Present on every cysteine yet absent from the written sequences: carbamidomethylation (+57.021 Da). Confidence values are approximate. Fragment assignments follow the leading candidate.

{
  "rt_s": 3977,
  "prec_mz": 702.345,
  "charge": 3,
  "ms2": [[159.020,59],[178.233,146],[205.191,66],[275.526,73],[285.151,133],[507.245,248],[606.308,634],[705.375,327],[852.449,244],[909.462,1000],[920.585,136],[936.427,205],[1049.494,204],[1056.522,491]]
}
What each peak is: 285.151 b3+ | 507.245 y5+ | 606.308 y6+ | 705.375 y7+ | 852.449 y8+ | 909.462 y9+ | 1049.494 b11+ | 1056.522 y10+
Rank 1: AVNASYSDAGLFGFVVSADSK
Conf.: 0.90
Modified residues: none
Explained intensity: 83%
Backbone bonds with an ion: 7 of 20
From protein: AT02348p (UQCR-C2, Q9VV75)
Taxon: Drosophila melanogaster
Observed mass: 2104.013 Da
Order not fixed by the main ion series: A1-N3, A4-L11, S17-K21

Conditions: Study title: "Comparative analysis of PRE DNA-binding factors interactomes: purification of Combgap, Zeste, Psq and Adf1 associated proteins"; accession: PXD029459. Sample origin: Drosophila melanogaster. Conditions of this sample: strain: S2 cells; material: nuclear extract; extract: immunoprecipitation eluate. The proteins were cleaved with trypsin. MS used: Orbitrap Fusion Lumos.